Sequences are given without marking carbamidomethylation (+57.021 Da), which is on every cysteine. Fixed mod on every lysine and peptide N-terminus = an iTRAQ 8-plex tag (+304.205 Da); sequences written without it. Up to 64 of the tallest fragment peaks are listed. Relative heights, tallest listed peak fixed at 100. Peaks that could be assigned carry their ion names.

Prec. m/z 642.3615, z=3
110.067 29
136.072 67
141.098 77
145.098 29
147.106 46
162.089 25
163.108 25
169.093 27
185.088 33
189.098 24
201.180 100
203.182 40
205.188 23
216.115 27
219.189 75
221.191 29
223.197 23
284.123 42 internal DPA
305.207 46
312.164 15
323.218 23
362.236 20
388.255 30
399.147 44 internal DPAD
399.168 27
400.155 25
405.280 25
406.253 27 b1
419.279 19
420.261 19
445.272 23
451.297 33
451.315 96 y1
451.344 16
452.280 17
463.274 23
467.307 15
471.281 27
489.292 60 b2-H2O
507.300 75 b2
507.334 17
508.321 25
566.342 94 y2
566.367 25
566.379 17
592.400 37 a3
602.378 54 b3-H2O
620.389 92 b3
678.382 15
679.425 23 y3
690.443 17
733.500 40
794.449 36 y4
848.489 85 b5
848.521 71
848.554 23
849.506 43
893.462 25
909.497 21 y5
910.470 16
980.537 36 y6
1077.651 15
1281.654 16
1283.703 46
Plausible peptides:
#1 TTIIDPADDLDK 99%
Elemental formula: C70[13C]14H141N19[15N]2O29 | Mass error: +0.6 ppm | Backbone bonds with an ion: 10 of 11

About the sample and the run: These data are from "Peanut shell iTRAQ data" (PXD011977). Sample organism: Arachis hypogaea. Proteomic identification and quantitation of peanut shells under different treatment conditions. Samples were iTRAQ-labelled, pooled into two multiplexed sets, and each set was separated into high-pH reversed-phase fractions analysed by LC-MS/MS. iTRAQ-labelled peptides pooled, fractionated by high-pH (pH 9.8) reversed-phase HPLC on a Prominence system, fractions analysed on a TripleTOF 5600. Sample conditions: run type: fraction series; material: shell; extract: high-pH reversed-phase peptide fraction; itraq channels: mixed treatment conditions. Peptides were generated by digestion with trypsin. Data acquired on TripleTOF 5600.